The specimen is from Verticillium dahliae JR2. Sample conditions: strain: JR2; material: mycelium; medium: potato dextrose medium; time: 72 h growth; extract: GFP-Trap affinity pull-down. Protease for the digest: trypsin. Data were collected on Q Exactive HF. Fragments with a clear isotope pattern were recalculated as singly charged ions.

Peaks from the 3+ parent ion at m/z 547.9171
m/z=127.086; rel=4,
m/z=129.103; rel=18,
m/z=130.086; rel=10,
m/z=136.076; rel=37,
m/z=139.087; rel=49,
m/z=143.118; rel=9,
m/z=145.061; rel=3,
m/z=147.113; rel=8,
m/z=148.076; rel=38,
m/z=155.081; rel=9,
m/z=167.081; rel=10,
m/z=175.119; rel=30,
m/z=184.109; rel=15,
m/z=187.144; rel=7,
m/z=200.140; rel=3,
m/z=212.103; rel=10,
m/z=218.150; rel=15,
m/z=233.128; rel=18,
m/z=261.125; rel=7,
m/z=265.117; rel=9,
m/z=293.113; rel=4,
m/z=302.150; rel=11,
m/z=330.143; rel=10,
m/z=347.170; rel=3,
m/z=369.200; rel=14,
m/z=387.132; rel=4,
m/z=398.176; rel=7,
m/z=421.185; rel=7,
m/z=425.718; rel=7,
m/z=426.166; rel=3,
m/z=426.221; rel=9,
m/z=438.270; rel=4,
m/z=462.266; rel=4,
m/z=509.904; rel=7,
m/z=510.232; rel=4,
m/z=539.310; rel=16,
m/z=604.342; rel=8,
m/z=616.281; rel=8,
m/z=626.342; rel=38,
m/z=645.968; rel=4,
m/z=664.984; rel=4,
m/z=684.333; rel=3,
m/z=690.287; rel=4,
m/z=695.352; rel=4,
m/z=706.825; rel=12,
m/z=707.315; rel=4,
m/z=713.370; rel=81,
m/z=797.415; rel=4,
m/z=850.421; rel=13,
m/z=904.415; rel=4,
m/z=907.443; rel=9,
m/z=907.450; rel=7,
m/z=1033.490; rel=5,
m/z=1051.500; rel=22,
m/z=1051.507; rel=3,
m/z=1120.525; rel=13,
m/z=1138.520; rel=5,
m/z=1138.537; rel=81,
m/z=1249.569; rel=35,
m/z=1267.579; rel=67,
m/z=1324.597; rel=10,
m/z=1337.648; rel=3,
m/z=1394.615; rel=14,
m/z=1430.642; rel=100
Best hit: [Carbamidomethyl]-GPYESGSGHSSGLGHR [0.55]; GPYE[Carbamidomethyl]SGSGHSSGLGHR [0.15]
Peak identities, taking the likeliest candidate: 1430.642 [y14+] | 713.370 [y7+] | 1138.537 [y12+] | 1267.579 [y13+] | 626.342 [y6+] | 136.076 [immonium Y] | 1249.569 [y13-H2O+] | 175.119 [y1+] | 1051.500 [y11+] | 233.128 [int. PY-CO] | 539.310 [y5+] | 184.109 [a2+] | 369.200 [y3+] | 850.421 [y8+] | 1120.525 [y12-H2O+] | 706.825 [y14-H2O++] | 212.103 [b2+] | 265.117 [int. YE-CO] | 509.904 [y15+++] | 425.718 [y8++] | 907.450 [y9+] | 261.125 [int. PY] | 1033.490 [y11-H2O+] | 293.113 [int. YE] | 707.315 [y14-NH3++] | 347.170 [a3+] | 145.061 [int. SG]